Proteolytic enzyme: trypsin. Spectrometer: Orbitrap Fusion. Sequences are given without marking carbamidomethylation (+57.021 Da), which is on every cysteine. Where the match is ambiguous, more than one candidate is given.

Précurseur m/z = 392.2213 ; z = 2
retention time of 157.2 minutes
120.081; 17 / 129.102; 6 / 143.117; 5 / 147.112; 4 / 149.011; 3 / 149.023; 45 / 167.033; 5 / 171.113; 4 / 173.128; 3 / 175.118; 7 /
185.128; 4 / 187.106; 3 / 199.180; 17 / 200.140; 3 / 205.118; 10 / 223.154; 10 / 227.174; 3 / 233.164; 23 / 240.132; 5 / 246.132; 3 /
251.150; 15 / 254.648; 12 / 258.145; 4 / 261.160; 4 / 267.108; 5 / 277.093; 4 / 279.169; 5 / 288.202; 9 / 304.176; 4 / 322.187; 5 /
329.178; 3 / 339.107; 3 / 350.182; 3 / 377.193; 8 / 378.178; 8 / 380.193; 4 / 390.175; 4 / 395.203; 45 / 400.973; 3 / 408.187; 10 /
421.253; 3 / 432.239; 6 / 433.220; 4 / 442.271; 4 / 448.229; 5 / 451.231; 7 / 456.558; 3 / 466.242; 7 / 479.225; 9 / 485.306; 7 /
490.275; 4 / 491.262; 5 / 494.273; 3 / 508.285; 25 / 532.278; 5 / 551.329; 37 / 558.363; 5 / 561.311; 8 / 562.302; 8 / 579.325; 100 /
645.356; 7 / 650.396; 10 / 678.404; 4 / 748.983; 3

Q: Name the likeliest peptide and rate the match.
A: KEHLAVS (95%)

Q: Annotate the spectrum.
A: 205.118 -> y2+, 258.145 -> b2+, 395.203 -> b3+, 508.285 -> b4+, 254.648 -> b4++, 579.325 -> b5+, 187.106 -> y2-H2O+, 240.132 -> b2-H2O+, 377.193 -> b3-H2O+, 378.178 -> b3-NH3+, 490.275 -> b4-H2O+, 491.262 -> b4-NH3+, 246.132 -> b4-NH3++, 561.311 -> b5-H2O+, 562.302 -> b5-NH3+, 551.329 -> a5+, 143.117 -> internal AV-CO, 171.113 -> internal AV, 185.128 -> internal LA, 223.154 -> internal HL-CO, 251.150 -> internal HL, 267.108 -> internal EH, 322.187 -> internal HLA, 380.193 -> internal EHL, 421.253 -> internal HLAV, 451.231 -> internal EHLA

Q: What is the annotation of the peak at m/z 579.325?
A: m/z 579.325 is labelled b5+, which refers to the first 5 residues (KEHLA), charge 1+.

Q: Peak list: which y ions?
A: y2.

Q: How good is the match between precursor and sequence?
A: Calculated m/z 392.2216 implies an error of -0.8 ppm.

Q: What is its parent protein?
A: Small ribosomal subunit protein uS2 (rpsB, A0A6N2TWC0), residues 169 to 175.